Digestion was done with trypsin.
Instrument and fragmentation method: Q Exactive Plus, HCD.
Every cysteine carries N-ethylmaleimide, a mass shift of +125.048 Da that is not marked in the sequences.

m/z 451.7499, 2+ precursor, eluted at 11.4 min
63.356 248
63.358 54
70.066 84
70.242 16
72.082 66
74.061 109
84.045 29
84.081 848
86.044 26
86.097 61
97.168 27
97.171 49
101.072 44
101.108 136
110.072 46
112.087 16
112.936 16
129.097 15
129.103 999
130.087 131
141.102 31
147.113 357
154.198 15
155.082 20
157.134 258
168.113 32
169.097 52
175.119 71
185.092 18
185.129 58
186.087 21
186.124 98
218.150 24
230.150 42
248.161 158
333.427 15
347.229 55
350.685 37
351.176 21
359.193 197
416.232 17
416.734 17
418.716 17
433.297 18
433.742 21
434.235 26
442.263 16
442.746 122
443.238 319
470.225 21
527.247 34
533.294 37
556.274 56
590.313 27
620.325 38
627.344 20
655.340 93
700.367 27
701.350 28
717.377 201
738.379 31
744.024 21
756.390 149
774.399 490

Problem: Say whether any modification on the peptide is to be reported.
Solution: No reportable modification.

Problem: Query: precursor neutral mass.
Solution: With 1.00728 as the proton mass, (m/z − 1.00728) × 2 = 901.485 Da.

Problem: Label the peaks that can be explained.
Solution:
147.113 → y1 +K
248.161 → y2 +T
347.229 → y3 +V
533.294 → y5 +GE
620.325 → y6 +S
717.377 → y7 +P
359.193 → y7 2+
774.399 → y8 +G
186.124 → b2 +KG
556.274 → b6
655.340 → b7 +V
756.390 → b8 +T
129.103 → y1-H2O
130.087 → y1-NH3
230.150 → y2-H2O
168.113 → b2-H2O
169.097 → b2-NH3
738.379 → b8-H2O
101.108 → a1
627.344 → a7
442.746 → precursor-H2O 2+
443.238 → precursor-NH3 2+
155.082 → int(GP)
185.092 → int(PS)
470.225 → int(PSGEV)
70.066 → immonium P
72.082 → immonium V
74.061 → immonium T
84.045 → immonium E-H2O
84.081 → immonium K-NH3

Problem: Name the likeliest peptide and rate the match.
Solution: KGPSGEVTK (confident, 99%)

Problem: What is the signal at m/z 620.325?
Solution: m/z 620.325, ion y6, the last 6 residues (SGEVTK), charge 1+.

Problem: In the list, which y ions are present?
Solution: y1, y2, y3, y5, y6, y7 and y8.

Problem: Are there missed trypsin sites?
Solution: Cleavage did not occur after K1; the total is 1.